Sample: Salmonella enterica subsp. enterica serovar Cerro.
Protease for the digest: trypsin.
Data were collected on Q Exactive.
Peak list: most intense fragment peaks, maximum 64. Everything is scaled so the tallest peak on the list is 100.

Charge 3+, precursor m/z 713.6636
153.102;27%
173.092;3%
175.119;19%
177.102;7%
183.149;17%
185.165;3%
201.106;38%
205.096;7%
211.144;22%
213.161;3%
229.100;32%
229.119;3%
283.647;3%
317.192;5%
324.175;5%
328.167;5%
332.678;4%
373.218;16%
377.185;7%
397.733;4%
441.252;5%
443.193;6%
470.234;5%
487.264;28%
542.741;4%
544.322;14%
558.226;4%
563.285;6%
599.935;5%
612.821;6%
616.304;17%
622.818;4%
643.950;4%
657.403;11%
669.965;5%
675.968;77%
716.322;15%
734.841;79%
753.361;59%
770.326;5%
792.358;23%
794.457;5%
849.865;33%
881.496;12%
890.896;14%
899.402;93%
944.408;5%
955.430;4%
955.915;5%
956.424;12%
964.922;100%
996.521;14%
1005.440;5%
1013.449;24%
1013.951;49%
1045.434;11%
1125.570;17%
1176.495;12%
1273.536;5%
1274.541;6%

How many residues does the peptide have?
Length: 18 residues.

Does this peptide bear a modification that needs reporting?
No reportable modification.

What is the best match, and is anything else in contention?
LPMVDDLRDESDHENPTR
Est. probability: 0.99
Alternatives: nothing close

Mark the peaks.
175.119 -> y(1), 373.218 -> y(3), 487.264 -> y(4), 616.304 -> y(5), 753.361 -> y(6), 377.185 -> y(6)++, 955.430 -> y(8), 542.741 -> y(9)++, 734.841 -> y(12)++, 792.358 -> y(13)++, 849.865 -> y(14)++, 899.402 -> y(15)++, 599.935 -> y(15)+++, 964.922 -> y(16)++, 1013.449 -> y(17)++, 675.968 -> y(17)+++, 211.144 -> b(2), 441.252 -> b(4), 470.234 -> y(4)-NH3, 890.896 -> y(15)-NH3++, 955.915 -> y(16)-H2O++, 324.175 -> b(3)-H2O, 183.149 -> a(2), 201.106 -> internal PM-CO, 229.100 -> internal PM, 229.119 -> internal DL, 328.167 -> internal PMV, 443.193 -> internal PMVD, 558.226 -> internal PMVDD, 956.424 -> y(16)-H2O++ M+1, 1013.951 -> y(17)++ M+1